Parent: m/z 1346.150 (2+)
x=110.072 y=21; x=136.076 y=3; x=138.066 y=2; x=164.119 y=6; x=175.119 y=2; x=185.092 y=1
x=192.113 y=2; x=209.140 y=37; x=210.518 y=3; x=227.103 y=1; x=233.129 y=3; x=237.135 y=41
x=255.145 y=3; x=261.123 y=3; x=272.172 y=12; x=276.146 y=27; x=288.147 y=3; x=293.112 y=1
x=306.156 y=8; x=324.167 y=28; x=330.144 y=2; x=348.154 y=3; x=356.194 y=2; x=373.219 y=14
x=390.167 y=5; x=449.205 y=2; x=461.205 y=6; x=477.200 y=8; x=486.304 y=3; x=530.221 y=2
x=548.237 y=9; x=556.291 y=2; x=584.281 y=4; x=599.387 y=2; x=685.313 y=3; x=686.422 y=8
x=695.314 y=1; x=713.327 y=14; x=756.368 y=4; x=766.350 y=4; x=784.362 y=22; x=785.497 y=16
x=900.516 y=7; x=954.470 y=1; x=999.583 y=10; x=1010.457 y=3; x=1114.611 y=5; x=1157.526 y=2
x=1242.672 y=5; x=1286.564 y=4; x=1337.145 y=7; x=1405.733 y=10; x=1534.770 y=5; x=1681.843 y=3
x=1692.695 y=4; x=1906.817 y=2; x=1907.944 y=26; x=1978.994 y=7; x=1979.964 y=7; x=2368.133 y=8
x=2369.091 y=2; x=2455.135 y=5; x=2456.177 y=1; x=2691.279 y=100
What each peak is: 175.12 [y1] | 272.17 [y2] | 373.22 [y3] | 486.30 [y4] | 599.39 [y5] | 686.42 [y6] | 900.52 [y8] | 999.58 [y9] | 1114.61 [y10] | 1242.67 [y11] | 1405.73 [y12] | 1534.77 [y13] | 1681.84 [y14] | 1907.94 [y16] | 954.47 [y16^2+] | 2368.13 [y20] | 237.14 [b2] | 324.17 [b3] | 584.28 [b5] | 713.33 [b6] | 784.36 [b7] | 1010.46 [b9] | 1157.53 [b10] | 1286.56 [b11] | 1906.82 [b16] | 255.15 [y2-NH3] | 356.19 [y3-NH3] | 306.16 [b3-H2O] | 695.31 [b6-H2O] | 766.35 [b7-H2O] | 209.14 [a2] | 556.29 [a5] | 756.37 [a7] | 1337.15 [p-H2O^2+] | 2691.28 [p] | 185.09 [SP internal] | 227.10 [PE internal] | 233.13 [PY-CO internal] | 261.12 [PY internal] | 293.11 [YE internal] | 330.14 [SPY-H2O internal] | 348.15 [SPY internal] | 390.17 [PYE internal] | 461.21 [PYEA internal] | 477.20 [SPYE internal] | 110.07 [Imm-H] | 136.08 [Imm-Y]
Likeliest peptide: HVSPYEAPEFEYQDVDVSLITPR (very strong)
Intensity explained: 82%
Bonds covered: 19 of 22
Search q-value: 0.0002
Protein's organism: Bacillus subtilis
Residues whose order the peaks leave open: H1-V2, P4-Y5, P8-E9

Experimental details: Taxon: Bacillus subtilis subsp. subtilis str. 168. Sample conditions: strain: 168. Digestion protease: trypsin. The instrument used was Q Exactive.